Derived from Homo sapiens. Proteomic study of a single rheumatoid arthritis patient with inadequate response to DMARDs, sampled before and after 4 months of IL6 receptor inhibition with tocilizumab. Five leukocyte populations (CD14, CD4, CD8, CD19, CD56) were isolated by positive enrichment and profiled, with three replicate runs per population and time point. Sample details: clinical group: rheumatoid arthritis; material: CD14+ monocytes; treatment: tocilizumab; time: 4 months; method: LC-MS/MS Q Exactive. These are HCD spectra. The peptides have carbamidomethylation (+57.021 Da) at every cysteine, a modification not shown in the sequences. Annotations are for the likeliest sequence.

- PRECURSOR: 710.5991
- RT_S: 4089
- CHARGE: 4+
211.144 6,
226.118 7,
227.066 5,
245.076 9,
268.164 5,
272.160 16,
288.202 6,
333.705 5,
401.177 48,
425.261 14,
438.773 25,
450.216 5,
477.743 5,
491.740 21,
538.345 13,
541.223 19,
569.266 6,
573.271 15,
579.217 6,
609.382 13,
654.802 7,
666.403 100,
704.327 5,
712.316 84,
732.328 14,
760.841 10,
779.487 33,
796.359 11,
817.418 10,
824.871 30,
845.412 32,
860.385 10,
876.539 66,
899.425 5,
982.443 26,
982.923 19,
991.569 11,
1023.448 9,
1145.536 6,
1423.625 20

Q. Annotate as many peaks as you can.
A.
| m/z | ion |
|---|---|
| 211.144 | internal-PL |
| 226.118 | internal-PAG |
| 227.066 | internal-ED-18 |
| 245.076 | internal-ED |
| 268.164 | internal-PLG |
| 288.202 | y2 |
| 333.705 | y6^2 |
| 401.177 | b3 |
| 425.261 | y3 |
| 438.773 | y8^2 |
| 491.740 | b8^2 |
| 538.345 | y4 |
| 541.223 | internal-PAGAED |
| 569.266 | b5 |
| 573.271 | b9^2 |
| 579.217 | internal-HYYD |
| 609.382 | y5 |
| 654.802 | b10^2 |
| 666.403 | y6 |
| 712.316 | b11^2 |
| 732.328 | b6 |
| 760.841 | b12^2 |
| 779.487 | y7 |
| 796.359 | b13^2 |
| 817.418 | a7 |
| 824.871 | b14^2 |
| 845.412 | b7 |
| 860.385 | b15^2 |
| 876.539 | y8 |
| 991.569 | y9 |
| 1145.536 | b9 |
| 1423.625 | b11 |

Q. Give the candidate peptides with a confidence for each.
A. {"REDPAYLHYYDPAGAEDPLGAIHLR": 0.99}

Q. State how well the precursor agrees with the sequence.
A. Calculation gives m/z 710.6004, hence an error of -1.8 ppm.